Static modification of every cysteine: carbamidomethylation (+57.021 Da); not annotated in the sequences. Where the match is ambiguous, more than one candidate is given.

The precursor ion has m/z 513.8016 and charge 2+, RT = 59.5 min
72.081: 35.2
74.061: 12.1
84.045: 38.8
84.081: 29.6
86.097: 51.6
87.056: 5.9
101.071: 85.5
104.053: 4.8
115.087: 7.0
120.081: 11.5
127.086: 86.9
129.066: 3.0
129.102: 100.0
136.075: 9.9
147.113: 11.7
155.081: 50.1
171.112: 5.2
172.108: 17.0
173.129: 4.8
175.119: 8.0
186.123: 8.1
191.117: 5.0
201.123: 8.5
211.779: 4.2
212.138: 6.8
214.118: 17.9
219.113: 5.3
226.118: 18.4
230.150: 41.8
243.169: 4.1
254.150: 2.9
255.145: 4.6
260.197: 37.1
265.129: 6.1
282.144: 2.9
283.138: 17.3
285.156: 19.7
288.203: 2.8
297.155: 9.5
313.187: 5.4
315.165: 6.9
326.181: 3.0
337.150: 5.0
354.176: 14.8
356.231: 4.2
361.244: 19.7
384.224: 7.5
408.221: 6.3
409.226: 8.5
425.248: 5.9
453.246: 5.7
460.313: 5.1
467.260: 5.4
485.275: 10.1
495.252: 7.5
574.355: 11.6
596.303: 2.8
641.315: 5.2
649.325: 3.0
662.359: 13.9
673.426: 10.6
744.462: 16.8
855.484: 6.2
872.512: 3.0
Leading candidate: GPQAVNVTKL
Assignment confidence: 99%
Not ruled out: none close
Molecular formula: C45H79N13O14; Precursor error: +1.7 ppm; Explained intensity: 63%; Backbone bonds with an ion: 7 of 9; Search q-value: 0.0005; Measured neutral mass: 1025.589 Da
Identified fragments: 260.197 -> y2; 361.244 -> y3; 460.313 -> y4; 574.355 -> y5; 673.426 -> y6; 744.462 -> y7; 872.512 -> y8; 155.081 -> b2; 283.138 -> b3; 354.176 -> b4; 453.246 -> b5; 243.169 -> y2-NH3; 855.484 -> y8-NH3; 265.129 -> b3-H2O; 337.150 -> b4-NH3; 649.325 -> b7-NH3; 127.086 -> a2; 255.145 -> a3; 326.181 -> a4; 425.248 -> a5; 285.156 -> AVN internal; 297.155 -> PQA internal; 313.187 -> VNV internal; 315.165 -> NVT internal; 384.224 -> AVNV internal; 72.081 -> immonium V; 74.061 -> immonium T; 84.045 -> immonium Q-NH3; 84.081 -> immonium K-NH3; 86.097 -> immonium L/I; 87.056 -> immonium N; 101.071 -> immonium Q

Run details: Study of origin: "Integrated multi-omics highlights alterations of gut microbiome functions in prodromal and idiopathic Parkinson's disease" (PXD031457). Fecal proteins reduced (DTT), alkylated (iodoacetamide), SP3 bead clean-up, trypsin digestion, two peptide elution fractions; nanoLC on Acclaim PepMap C18 coupled via TriVersa NanoMate to Q Exactive HF, full MS 350-1550 m/z at 120,000 resolution, label-free. The sample: organism: human gut metagenome; material: feces; clinical group: idiopathic REM sleep behaviour disorder. Protease for the digest: trypsin. Run on Q Exactive HF.